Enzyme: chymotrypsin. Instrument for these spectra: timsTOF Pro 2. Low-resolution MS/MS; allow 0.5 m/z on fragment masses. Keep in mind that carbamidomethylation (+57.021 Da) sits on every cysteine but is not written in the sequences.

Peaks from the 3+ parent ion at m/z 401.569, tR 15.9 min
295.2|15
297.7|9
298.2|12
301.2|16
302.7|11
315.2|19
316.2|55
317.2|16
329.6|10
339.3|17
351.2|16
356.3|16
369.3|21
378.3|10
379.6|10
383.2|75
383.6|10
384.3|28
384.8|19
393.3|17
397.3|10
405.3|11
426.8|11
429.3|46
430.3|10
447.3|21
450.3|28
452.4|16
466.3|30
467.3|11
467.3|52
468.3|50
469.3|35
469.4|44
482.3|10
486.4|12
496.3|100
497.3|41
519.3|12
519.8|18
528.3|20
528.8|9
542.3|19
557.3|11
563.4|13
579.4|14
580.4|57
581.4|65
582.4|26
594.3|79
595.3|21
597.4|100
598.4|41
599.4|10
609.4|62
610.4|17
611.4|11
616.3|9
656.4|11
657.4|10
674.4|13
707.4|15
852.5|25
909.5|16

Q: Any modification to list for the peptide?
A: None to report.

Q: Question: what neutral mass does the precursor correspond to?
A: 1201.685 Da, found by subtracting 1.00728 from the m/z and multiplying the difference by 3.

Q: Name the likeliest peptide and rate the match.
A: RPELIKDGKF [0.99]

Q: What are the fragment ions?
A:
| m/z | ion |
|---|---|
| 351.2 | y3 |
| 466.3 | y4 |
| 594.3 | y5 |
| 297.7 | y5 2+ |
| 707.4 | y6 |
| 383.2 | b3 |
| 496.3 | b4 |
| 609.4 | b5 |
| 369.3 | b6 2+ |
| 852.5 | b7 |
| 426.8 | b7 2+ |
| 909.5 | b8 |
| 519.3 | b9 2+ |
| 467.3 | y4 isotope |
| 497.3 | b4 isotope |
| 595.3 | y5 isotope |
| 610.4 | b5 isotope |

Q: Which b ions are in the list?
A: b3, b4, b5, b6, b7, b8 and b9.

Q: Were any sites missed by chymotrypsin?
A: The peptide has 1, after L4.

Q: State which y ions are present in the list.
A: y3, y4, y5 and y6.

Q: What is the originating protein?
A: D-aminoacyl-tRNA deacylase 1 (DTD1, Q8TEA8), residues 118 to 127.